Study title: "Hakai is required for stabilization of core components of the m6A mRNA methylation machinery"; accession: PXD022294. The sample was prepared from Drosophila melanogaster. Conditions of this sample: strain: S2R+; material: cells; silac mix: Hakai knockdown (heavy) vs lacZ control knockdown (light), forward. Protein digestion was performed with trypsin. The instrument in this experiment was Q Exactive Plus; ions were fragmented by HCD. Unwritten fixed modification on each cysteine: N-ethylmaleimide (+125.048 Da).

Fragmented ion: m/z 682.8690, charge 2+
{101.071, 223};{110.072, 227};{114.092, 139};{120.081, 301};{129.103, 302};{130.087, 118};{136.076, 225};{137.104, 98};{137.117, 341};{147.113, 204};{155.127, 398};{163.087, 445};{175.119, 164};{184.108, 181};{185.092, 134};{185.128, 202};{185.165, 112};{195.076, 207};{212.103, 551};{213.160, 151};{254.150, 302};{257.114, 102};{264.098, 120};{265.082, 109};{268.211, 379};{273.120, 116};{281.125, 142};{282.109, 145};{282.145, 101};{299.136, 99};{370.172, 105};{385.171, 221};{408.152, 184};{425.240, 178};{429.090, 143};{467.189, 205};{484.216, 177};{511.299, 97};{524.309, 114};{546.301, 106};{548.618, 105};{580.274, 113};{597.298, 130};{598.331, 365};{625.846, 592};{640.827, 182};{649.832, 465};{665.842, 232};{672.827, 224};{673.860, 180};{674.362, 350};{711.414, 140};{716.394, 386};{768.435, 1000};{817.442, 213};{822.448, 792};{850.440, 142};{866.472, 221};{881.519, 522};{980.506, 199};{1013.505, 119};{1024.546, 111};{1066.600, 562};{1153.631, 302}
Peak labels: y1 +K[+8.0142] at 155.127, y2 +I at 268.211, y4 +QD at 511.299, y5 +S at 598.331, y6 +L at 711.414, y7 +G at 768.435, y8 +L at 881.519, y10 +GQ at 1066.600, y11 +S at 1153.631, y12++ +P at 625.846, b2 +NP at 212.103, b3 +S at 299.136, b5 +GQ at 484.216, b6 +L at 597.298, y1-H2O at 137.117, b2-NH3 at 195.076, b3-H2O at 281.125, b3-NH3 at 282.109, b5-NH3 at 467.189, b6-NH3 at 580.274, a2 at 184.108, prec-H2O++ at 673.860, int. PS at 185.092, int. SGQ at 273.120, int. PSGQ at 370.172, Q immonium at 101.071
Candidate: NPSGQLGLSQDIK[+8.0142]
Probability: 99%
Mods: a heavy SILAC label on K13 | Calculated monoisotopic mass: 1363.7187 Da | Mass error: +3.5 ppm | Intensity explained: 48% | Organism: Drosophila melanogaster | Observed mass: 1363.723 Da